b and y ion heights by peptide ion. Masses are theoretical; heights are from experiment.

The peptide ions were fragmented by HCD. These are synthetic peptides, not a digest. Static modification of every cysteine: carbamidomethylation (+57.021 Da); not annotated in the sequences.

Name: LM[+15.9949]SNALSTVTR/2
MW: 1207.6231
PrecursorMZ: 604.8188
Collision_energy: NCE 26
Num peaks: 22
175.119 4 y1+
261.127 51 b2+
276.167 9 y2+
338.703 1 y6++
348.159 8 b3+
375.235 5 y3+
462.202 4 b4+
474.759 1 y9++
476.283 10 y4+
533.239 12 b5+
548.277 20 y10++
563.315 41 y5+
646.323 5 b6+
676.399 34 y6+
733.355 1 b7+
747.436 18 y7+
834.403 1 b8+
861.479 15 y8+
933.471 1 b9+
948.511 100 y9+
1034.519 1 b10+
1095.546 3 y10+

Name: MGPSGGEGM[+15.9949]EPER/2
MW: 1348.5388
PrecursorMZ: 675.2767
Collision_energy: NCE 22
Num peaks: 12
373.154 4 b4+
401.214 6 y3+
430.175 3 b5+
581.246 100 y11++
609.756 30 y12++
616.240 4 b7+
734.314 8 y6+
920.378 11 y8+
949.339 6 b10+
977.399 15 y9+
1064.431 5 y10+
1175.434 3 b12+

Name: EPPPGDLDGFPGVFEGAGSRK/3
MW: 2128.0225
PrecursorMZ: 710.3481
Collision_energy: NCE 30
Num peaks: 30
147.113 14 y1+
227.103 23 b2+
288.167 8 y6++
324.155 4 b3+
352.688 6 y7++
426.222 23 y8++
447.267 14 y4+
475.756 3 y9++
504.267 2 y10++
518.305 8 y5+
552.793 58 y11++
575.326 53 y6+
626.328 6 y12++
654.838 10 y13++
704.369 41 y7+
706.341 4 b7+
712.352 13 y14++
768.894 11 y15++
826.407 6 y16++
851.437 45 y8+
854.918 11 y17++
903.444 61 y18++
950.505 6 y9+
951.971 100 y19++
1007.527 12 y10+
1025.457 12 b10+
1104.580 38 y11+
1179.532 4 b12+
1308.670 11 y13+
1423.696 3 y14+

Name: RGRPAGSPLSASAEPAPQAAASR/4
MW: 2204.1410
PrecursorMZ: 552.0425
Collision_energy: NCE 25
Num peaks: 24
333.188 1 y3+
350.690 73 y7++
379.876 2 b12+++
386.209 3 y8++
403.555 2 b13+++
404.225 4 y4+
434.735 31 y9++
446.569 6 b14+++
446.759 4 b9++
475.262 10 y5+
478.920 3 b15+++
490.275 4 b10++
502.599 4 b16+++
525.794 11 b11++
569.310 17 b12++
601.315 2 b19+++
603.321 5 y6+
604.828 29 b13++
669.350 100 b14++
700.374 46 y7+
753.395 49 b16++
771.411 4 y8+
868.464 31 y9+
997.506 1 y10+

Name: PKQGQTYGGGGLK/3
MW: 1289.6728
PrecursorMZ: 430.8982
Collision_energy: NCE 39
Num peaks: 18
147.113 33 y1+
187.624 2 y4++
206.121 1 b4++
216.134 3 y5++
226.155 18 b2+
260.197 13 y2+
317.218 11 y3+
320.674 2 b6++
354.214 11 b3+
374.240 14 y4+
411.235 5 b4+
431.261 24 y5+
488.283 100 y6+
539.294 4 b5+
640.341 3 b6+
651.346 24 y7+
752.394 5 y8+
937.474 2 y10+

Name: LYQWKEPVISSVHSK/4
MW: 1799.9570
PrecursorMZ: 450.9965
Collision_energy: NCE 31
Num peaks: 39
147.113 5 y1+
186.106 3 y3++
234.145 11 y2+
235.640 1 y4++
253.145 1 y7+++
277.155 15 b2+
279.156 4 y5++
318.519 14 y9+++
322.672 14 y6++
360.197 1 b5++
371.204 31 y3+
379.214 13 y7++
405.213 12 b3+
424.719 3 b6++
428.748 2 y8++
470.272 10 y4+
473.245 10 b7++
477.274 10 y9++
508.944 1 y13+++
522.779 2 b8++
523.280 2 b13+++
541.796 1 y10++
552.291 1 b14+++
557.304 29 y5+
563.298 3 y14+++
579.321 1 b9++
591.293 5 b4+
605.843 4 y11++
644.336 100 y6+
698.883 4 y12++
719.388 2 b5+
757.420 45 y7+
762.912 1 y13++
848.430 8 b6+
856.489 6 y8+
945.483 1 b7+
953.541 8 y9+
1044.551 3 b8+
1082.584 3 y10+

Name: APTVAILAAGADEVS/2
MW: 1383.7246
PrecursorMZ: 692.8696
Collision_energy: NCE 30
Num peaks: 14
106.050 20 y1+
169.097 8 b2+
205.118 72 y2+
270.145 19 b3+
369.213 33 b4+
440.250 52 b5+
553.334 100 b6+
666.419 85 b7+
737.456 88 b8+
808.493 65 b9+
865.514 65 b10+
936.551 33 b11+
1051.578 46 b12+
1180.621 57 b13+

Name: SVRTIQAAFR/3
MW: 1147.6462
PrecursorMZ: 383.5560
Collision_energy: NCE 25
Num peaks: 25
172.108 1 b3++
175.119 9 y1+
187.108 7 b2+
197.116 2 y3++
222.632 3 b4++
232.634 2 y4++
279.174 4 b5++
296.664 2 y5++
322.187 20 y2+
343.203 10 b6++
343.209 10 b3+
378.722 3 b7++
393.224 41 y3+
414.240 1 b8++
444.257 25 b4+
464.262 100 y4+
481.780 48 y8++
531.314 6 y9++
557.341 47 b5+
592.320 30 y5+
685.399 11 b6+
705.404 1 y6+
756.436 4 b7+
806.452 1 y7+
827.473 1 b8+

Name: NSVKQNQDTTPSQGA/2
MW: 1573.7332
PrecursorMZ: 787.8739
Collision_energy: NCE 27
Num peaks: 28
147.076 1 y2+
202.082 3 b2+
275.135 7 y3+
301.151 6 b3+
362.167 3 y4+
429.246 1 b4+
457.720 1 b8++
459.220 100 y5+
508.244 1 b9++
557.304 3 b5+
558.768 1 b10++
560.267 12 y6+
650.810 3 b12++
661.315 1 y7+
671.347 3 b6+
687.336 1 y13++
714.839 4 b13++
743.350 6 b14++
776.342 2 y8+
799.406 6 b7+
904.401 1 y9+
914.433 6 b8+
1015.480 7 b9+
1018.444 1 y10+
1116.528 47 b10+
1146.502 1 y11+
1274.597 4 y12+
1300.613 4 b12+

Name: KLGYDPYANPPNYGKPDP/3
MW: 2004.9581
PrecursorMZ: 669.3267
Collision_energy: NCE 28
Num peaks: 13
116.071 30 y1+
231.098 14 y2+
242.186 7 b2+
444.217 50 y8++
492.743 100 y9++
560.277 14 b10++
577.298 16 b5+
790.373 22 y7+
887.426 38 y8+
888.441 18 b16++
908.451 21 b8+
984.479 15 y9+
1022.494 37 b9+

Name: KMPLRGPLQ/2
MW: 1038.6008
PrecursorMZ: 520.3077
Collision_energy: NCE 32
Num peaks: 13
147.076 9 y1+
260.143 7 b2+
357.213 1 y3+
390.740 17 y7++
414.235 1 y4+
447.273 1 b8++
456.260 2 y8++
570.336 2 y5+
626.381 1 b5+
683.420 3 y6+
780.473 100 y7+
893.539 3 b8+
911.513 17 y8+